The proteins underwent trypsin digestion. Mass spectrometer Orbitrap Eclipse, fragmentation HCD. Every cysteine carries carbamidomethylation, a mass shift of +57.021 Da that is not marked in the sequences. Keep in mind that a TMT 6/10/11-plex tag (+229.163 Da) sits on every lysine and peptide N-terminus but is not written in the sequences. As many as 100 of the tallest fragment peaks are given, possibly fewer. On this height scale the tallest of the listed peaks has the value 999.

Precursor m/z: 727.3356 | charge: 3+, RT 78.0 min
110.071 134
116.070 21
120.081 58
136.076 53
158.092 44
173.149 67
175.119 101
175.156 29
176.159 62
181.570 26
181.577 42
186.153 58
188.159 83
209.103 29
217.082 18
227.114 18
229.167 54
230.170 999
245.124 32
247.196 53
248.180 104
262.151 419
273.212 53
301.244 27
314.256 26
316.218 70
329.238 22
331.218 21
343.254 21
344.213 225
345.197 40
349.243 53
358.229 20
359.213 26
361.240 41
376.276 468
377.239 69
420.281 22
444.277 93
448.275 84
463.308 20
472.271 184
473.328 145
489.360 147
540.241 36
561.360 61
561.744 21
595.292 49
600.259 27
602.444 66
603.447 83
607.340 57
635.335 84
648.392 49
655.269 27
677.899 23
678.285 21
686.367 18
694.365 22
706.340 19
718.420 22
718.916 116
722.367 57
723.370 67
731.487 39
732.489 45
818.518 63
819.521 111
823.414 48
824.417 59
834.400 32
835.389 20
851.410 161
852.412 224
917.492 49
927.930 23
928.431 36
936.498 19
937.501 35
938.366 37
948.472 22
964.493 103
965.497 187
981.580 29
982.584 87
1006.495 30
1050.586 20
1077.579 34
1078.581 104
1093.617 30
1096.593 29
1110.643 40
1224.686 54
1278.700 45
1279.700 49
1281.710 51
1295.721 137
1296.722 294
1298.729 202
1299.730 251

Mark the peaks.
175.119,y1 +R
262.151,y2 +S
540.241,y4 +YD
655.269,y5 +D
377.239,b1 +F
448.275,b2 +A
561.360,b3 +L
648.392,b4 +S
965.497,b7 +AMD
158.092,y1-NH3
245.124,y2-NH3
349.243,a1
420.281,a2
937.501,a7
120.081,imm F
136.076,imm Y
230.170,tag ion

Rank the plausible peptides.
FALSAMDM(+15.99)EQRDYDSR - 90%; FALSAM(+15.99)DMEQRDYDSR - 10%
Apparently also in the isolation window: NQYSELLK/2 at m/z 726.93, with y1 376.276, b2 472.271, y2 489.360, y3 602.444, b3 635.335, b4 722.367, y4 731.487, y5 818.518, b5 851.410, b6 964.493, y6 981.580, b7 1077.579